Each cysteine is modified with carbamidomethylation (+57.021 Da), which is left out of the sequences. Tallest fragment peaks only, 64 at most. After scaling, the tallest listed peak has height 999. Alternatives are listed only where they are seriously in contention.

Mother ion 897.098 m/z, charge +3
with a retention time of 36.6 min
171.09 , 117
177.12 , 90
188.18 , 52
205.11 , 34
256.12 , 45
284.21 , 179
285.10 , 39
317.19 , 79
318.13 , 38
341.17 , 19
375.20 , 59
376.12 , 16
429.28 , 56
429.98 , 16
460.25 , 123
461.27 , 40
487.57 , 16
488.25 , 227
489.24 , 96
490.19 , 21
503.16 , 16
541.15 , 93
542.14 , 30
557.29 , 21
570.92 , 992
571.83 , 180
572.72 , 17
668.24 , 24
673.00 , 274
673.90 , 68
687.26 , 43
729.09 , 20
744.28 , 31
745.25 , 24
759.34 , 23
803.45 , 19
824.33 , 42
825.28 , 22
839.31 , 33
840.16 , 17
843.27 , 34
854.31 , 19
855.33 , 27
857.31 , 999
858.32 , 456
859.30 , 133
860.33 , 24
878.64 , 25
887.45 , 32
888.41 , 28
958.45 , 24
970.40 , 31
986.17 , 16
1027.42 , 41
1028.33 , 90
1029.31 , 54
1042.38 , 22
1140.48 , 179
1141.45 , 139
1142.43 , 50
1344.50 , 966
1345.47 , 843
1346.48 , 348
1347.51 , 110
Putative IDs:
- LGTPTCGGDDGLGGSGAAASAVAAAADRSR (35%)
- VAAVECGRANTCALSGLVCACRHR selected as M+1 (10%)
- another sequence or form (55%)
Another sequence also explains some of the peaks.
Precursor neutral mass: 2688.272 Da
Peak annotations, taking the likeliest candidate: 171.09: b2 | 673.00: y15++ | 687.26: b7 | 744.28: b8 | 887.45: b21++ | 970.40: y10-NH3 | 1344.50: y15

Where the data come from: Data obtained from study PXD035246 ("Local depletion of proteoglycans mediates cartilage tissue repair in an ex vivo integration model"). Sample organism: Sus scrofa domesticus. Proteins were digested with trypsin. Spectra were acquired by HCD fragmentation; the instrument was Orbitrap Fusion Lumos. Expect fragment mass errors of up to 0.5 m/z.